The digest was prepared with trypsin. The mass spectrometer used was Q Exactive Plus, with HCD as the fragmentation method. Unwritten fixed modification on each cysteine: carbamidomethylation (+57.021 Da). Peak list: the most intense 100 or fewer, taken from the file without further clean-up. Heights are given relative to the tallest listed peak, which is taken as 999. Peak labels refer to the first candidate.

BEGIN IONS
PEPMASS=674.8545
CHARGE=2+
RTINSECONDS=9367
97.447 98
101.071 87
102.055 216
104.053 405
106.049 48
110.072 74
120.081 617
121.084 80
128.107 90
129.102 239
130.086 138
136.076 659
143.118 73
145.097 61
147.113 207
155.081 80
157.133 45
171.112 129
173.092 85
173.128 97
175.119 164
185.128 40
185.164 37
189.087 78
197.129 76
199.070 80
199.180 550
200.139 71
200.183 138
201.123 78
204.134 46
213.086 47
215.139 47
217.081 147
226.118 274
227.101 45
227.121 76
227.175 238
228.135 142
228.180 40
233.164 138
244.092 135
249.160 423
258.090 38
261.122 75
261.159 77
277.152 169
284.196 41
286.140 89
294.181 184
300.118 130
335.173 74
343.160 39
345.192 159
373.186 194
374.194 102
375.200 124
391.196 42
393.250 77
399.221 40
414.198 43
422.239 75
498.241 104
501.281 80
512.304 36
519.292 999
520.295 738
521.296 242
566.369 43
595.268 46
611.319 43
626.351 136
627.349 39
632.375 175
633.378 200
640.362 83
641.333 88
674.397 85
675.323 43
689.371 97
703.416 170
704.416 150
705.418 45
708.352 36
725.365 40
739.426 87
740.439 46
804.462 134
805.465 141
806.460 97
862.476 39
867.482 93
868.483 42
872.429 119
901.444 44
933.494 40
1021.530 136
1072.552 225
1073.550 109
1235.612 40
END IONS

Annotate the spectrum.
147.11: y(1) +K
204.13: y(2) +G
335.17: y(3) +M
498.24: y(4) +Y
611.32: y(5) +L
725.37: y(6) +N
872.43: y(7) +F
1072.55: y(9) +SL
1235.61: y(10) +Y
277.15: b(2) +IY
129.10: y(1)-H2O
130.09: y(1)-NH3
708.35: y(6)-NH3
249.16: a(2)
375.20: internal LFN
391.20: internal NLY
104.05: imm(M)
120.08: imm(F)
136.08: imm(Y)
121.08: imm(F) iso1
1073.55: y(9) iso1

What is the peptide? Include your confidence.
IYSLFNLYMGK - confident
Probably co-isolated: IIGLDQVAGMSETALPGAFK (3+, m/z 673.36): b(2) 227.18, b(3) 284.20, y(2) 294.18, y(4) 422.24, b(5) 512.30, y(5) 519.29, y(6) 632.38, b(6) 640.36, y(7) 703.42, y(8) 804.46